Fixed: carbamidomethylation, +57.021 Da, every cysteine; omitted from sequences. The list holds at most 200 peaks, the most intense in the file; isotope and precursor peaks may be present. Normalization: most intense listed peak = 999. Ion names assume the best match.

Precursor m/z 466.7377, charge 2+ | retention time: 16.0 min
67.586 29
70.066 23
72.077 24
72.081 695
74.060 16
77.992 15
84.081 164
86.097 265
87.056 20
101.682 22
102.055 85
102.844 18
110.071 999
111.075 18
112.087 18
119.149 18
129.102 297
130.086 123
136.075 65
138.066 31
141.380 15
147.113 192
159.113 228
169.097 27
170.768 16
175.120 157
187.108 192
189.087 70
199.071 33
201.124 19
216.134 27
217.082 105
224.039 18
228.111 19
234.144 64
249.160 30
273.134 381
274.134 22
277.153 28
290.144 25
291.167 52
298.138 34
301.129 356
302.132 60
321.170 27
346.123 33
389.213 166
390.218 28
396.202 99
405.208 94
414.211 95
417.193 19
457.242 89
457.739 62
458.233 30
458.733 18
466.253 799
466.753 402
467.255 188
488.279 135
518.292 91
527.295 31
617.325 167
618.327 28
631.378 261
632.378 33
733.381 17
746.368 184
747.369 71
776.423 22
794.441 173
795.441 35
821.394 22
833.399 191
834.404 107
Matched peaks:
y1: 175.120
y2: 290.144
y3: 389.213
y4: 488.279
y5: 617.325
y6: 746.368
y7: 833.399
b2: 187.108
b2-H2O: 169.097
b3-H2O: 298.138
a2: 159.113
int(SEE): 346.123
Imm-V: 72.081
Imm-E: 102.055
Imm-R-NH3: 112.087
y3 13C: 390.218
y5 13C: 618.327
y6 13C: 747.369
y7 13C: 834.404
Leading candidate: VSEEVVDR
ID confidence: firm
PTMs: none
Calculated mass: 931.4611 Da
Precursor error: -0.2 ppm
Explained intensity: 29%
Cleavages seen: 7 of 7
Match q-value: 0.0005
Protein: Uncharacterized protein (PSYICH_LOCUS3220, A0A9P0G9V1)
Position in protein: 24-31
Organism: Psylliodes chrysocephalus
Measured neutral mass: 931.461 Da

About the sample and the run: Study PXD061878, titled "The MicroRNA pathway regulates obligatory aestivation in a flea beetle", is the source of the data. Sample origin: Psylliodes chrysocephalus. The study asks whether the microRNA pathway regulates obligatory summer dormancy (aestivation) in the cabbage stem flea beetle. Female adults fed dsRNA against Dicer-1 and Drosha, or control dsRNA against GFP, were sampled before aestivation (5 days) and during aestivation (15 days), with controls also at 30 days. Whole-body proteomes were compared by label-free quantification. Recorded for this sample: material: whole body, adult females (pool of 4). The digesting enzyme was trypsin. Instrument: Q Exactive, HCD.